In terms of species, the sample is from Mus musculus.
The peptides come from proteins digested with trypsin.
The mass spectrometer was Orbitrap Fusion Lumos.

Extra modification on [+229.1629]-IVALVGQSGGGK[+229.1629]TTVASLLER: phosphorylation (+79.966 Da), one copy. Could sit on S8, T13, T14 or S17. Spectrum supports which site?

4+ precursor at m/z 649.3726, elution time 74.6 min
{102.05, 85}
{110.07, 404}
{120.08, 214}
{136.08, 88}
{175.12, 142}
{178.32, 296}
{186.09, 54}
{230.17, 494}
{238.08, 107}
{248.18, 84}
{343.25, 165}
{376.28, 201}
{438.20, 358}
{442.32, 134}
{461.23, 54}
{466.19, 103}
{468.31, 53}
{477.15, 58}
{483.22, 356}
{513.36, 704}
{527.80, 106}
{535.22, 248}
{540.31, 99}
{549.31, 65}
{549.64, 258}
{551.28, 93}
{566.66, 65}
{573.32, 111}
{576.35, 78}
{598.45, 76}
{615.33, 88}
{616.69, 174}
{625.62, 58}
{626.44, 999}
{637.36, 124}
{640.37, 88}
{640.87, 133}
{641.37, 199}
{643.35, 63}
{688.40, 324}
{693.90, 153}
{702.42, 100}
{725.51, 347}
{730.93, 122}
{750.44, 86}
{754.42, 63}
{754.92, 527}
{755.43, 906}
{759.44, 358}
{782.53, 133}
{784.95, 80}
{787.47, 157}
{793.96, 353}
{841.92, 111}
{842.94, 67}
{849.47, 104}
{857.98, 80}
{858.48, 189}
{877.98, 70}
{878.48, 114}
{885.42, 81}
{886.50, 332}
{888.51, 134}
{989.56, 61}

The position is S8, as in [+229.1629]-IVALVGQS[+79.9663]GGGK[+229.1629]TTVASLLER. The evidence from y11 2+ at 702.42, y12 2+ at 730.93 and y13 2+ at 759.44 fits S8 and not T13. Ion(s) y12 2+ at 730.93, y13 2+ at 759.44 and y8 at 888.51: match for S8, no match for T14. Evidence: y6 at 688.40, y13 2+ at 759.44 and y7 at 787.47. Fits S8. Does not fit S17.

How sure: 99%
Peak identities: y1 at 175.12; y6 at 688.40; y7 at 787.47; y8 at 888.51; y9 at 989.56; y11 2+ at 702.42; y12 2+ at 730.93; y13 2+ at 759.44; y14 2+ at 842.94; b1 at 343.25; b2 at 442.32; b3 at 513.36; b4 at 626.44; b5 at 725.51; b6 at 782.53; y13-H2O 2+ at 750.44; y14-H3PO4 2+ at 793.96; y15-H3PO4 2+ at 857.98; y16-H3PO4 2+ at 886.50; a4 at 598.45; internal GQ at 186.09; Imm-E at 102.05; cleaved tag at 230.17